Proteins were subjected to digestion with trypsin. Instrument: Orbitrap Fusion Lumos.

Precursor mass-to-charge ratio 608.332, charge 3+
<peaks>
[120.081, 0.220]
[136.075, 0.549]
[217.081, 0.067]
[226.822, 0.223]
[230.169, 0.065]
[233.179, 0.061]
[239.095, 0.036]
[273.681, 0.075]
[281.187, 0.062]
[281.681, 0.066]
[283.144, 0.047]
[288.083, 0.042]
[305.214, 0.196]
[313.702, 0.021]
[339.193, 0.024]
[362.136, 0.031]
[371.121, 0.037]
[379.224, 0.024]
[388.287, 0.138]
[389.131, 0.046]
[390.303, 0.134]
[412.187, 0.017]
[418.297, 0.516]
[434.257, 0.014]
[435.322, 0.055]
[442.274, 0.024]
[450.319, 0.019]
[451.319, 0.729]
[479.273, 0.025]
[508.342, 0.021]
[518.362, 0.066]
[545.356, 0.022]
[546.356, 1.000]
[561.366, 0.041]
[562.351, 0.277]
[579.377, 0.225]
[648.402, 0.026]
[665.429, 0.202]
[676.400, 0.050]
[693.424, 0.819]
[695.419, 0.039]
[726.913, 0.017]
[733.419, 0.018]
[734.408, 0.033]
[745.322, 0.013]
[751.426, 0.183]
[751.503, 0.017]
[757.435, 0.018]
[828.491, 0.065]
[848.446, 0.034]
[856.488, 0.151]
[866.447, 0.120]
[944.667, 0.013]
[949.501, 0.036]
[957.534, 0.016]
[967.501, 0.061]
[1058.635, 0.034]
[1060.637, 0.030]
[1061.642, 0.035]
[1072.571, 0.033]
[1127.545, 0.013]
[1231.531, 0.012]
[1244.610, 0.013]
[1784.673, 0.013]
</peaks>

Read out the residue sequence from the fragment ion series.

The precursor, m/z 608.332 with charge state 3+, has neutral mass 1821.974 Da.

Start at 19.018 (water plus a proton) and follow the y series from the C-terminus:
y1 451.319: +432.301 = K(+304.21)
y2 579.377: +128.058 = Q
y4 751.426: +172.049 = a gap that could be D + G
y5 866.447: +115.021 = tentatively D
y6 967.501: +101.054 = T
Final y -> MH+: 855.48 = an unread stretch

b ladder, read from the N-terminal end, beginning with a proton (1.007):
b1 418.297: +417.290 = L/I with the terminal +304.21
b2 546.356: +128.059 = Q
b3 693.424: +147.068 = F
b4 856.488: +163.064 = Y
b5 957.534: +101.046 = T
b6 1072.571: +115.037 = tentatively D
b8 1244.610: +172.039 = a gap that could be D + G
Difference between MH+ less water and the last b ion: 560.36 = a gap that could be K(+304.21) + Q

That gives [TMTpro]-LQFYT{115.037}{172.039}QK[TMTpro]; these steps do not settle the rest. I and L are not distinguished.

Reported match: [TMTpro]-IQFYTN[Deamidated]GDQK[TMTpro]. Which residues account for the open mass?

115.037 = N[Deamidated] (calculated 115.027)
172.039 = GD (calculated 172.048)
Peptide mass: 1821.976 Da (calculated).

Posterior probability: 99%
Peak identities: 120.081: imm F, 136.075: imm Y, 217.081: internal-TN[Deamidated], 281.681: y2-NH3^2, 288.083: internal-N[Deamidated]GD, 305.214: whole tag, 339.193: y3-NH3^2, 389.131: internal-TN[Deamidated]GD, 390.303: a1, 412.187: internal-FYT, 418.297: b1, 451.319: y1, 518.362: a2, 546.356: b2, 561.366: y2-H2O, 562.351: y2-NH3, 579.377: y2, 665.429: a3, 676.400: b3-NH3, 693.424: b3, 733.419: y4-H2O, 751.426: y4, 828.491: a4, 848.446: y5-H2O, 856.488: b4, 866.447: y5, 957.534: b5, 967.501: y6, 1072.571: b6, 1244.610: b8